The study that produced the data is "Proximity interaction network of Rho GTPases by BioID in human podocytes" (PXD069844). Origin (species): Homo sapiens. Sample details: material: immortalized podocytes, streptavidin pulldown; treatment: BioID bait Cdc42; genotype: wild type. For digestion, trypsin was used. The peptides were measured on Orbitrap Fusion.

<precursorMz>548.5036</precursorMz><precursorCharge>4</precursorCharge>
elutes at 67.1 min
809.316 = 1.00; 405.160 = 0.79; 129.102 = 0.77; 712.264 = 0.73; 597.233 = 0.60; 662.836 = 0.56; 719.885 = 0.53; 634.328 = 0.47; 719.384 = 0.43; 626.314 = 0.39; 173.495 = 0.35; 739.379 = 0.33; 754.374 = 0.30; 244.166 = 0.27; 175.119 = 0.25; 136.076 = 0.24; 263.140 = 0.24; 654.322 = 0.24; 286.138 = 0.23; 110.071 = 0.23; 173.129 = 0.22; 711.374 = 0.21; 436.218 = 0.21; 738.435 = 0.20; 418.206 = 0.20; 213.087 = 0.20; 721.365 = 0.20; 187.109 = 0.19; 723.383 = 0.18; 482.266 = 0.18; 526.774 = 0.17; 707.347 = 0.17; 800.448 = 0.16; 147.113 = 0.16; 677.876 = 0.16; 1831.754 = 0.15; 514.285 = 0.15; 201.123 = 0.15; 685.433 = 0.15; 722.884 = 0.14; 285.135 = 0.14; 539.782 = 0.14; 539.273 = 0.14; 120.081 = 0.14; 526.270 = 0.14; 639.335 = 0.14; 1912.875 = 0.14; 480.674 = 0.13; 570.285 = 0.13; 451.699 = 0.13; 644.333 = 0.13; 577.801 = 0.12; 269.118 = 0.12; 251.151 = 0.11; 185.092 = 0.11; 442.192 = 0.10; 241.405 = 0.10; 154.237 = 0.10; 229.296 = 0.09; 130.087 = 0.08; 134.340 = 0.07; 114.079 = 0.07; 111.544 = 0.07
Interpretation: HGSLGSSIKDEASLPDC(cm)SSSR
Estimated probability: 90%
Modified residues: carboxymethylation on C17; Backbone bonds with an ion: 6 of 20; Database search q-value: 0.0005; Taxon: Homo sapiens; Neutral mass: 2189.985 Da
Peaks accounted for:
mz,ion
175.119,y1
436.218,y4
597.233,y5
712.264,y6
809.316,y7
405.160,y7²⁺
739.379,b8
418.206,y4-H2O
721.365,b8-H2O
626.314,b13-H2O²⁺
110.071,Imm-H